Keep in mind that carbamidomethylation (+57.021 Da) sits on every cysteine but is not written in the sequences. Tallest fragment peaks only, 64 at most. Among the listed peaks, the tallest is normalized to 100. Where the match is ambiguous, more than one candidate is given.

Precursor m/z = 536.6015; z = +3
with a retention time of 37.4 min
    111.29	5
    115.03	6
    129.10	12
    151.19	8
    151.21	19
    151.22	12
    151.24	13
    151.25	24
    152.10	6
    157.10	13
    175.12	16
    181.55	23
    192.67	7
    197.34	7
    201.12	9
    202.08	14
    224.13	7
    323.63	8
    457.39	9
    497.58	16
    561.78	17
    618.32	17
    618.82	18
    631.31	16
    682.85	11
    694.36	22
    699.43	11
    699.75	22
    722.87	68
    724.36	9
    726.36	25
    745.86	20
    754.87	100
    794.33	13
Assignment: VGSEIERMGLVM[Oxidation]DR - 50%; else VGSEIERM[Oxidation]GLVMDR - 40%
Organism: Homo sapiens
Explained peaks, assuming the first:
| m/z | ion |
|---|---|
| 129.10 | a2 |
| 157.10 | b2 |
| 175.12 | y1 |
| 561.78 | y9^2 |
| 618.32 | y10^2 |
| 618.82 | y10^2 13C |
| 631.31 | y5-H2O |
| 682.85 | y11^2 |
| 694.36 | y12-CH4SO^2 |
| 722.87 | y13-CH4SO^2 |
| 726.36 | y12^2 |
| 745.86 | y13-H2O^2 |
| 754.87 | y13^2 |

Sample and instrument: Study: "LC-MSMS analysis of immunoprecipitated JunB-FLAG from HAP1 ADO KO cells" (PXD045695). Organism(s): Homo sapiens. Experimental condition: strain: HAP1; material: cells; genotype: ADO knockout, transfected with JUNB-FLAG plasmid; health: chronic myelogenous leukemia derived cell line; treatment: non-targeting control siRNA; dose: 25 nM siRNA; medium: IMDM; extract: JUNB-FLAG immunoprecipitation (Flag-Trap), Arg-C digest. Fragmentation by HCD; spectra measured on Orbitrap Eclipse.